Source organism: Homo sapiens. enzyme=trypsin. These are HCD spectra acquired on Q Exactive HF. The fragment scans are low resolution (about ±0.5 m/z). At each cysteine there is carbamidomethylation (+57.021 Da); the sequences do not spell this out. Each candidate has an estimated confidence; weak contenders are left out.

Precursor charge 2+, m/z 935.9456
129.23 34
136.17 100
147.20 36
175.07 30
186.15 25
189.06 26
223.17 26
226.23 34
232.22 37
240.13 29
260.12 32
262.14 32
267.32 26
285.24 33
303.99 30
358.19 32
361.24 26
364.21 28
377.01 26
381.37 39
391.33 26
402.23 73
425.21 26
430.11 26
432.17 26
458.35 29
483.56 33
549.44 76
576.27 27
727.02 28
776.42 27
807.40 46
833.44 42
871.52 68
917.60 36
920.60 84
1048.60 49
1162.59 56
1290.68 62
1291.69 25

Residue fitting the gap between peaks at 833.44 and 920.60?
Between the peaks lies a gap of 87.16, matching serine (S), for which the residue mass is 87.03.

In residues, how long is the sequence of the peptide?
18 amino acid residues.

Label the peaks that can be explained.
{"175.07": "y1 +R", "232.22": "y2 +G", "402.23": "y4 +GL", "549.44": "y5 +F", "776.42": "y7 +QV", "833.44": "y8 +G", "920.60": "y9 +S", "1048.60": "y10 +Q", "1162.59": "y11 +N", "1290.68": "y13 +GA", "189.06": "b2 +MG", "425.21": "a4", "136.17": "imm. Y", "1291.69": "y13 13C"}

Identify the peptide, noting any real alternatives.
  MGYTQGANQSGQVFGLGR	0.99

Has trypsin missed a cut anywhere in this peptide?
None were missed.

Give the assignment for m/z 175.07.
The ion observed at m/z 175.07 is y1. It represents the last residue (R), charge 1+.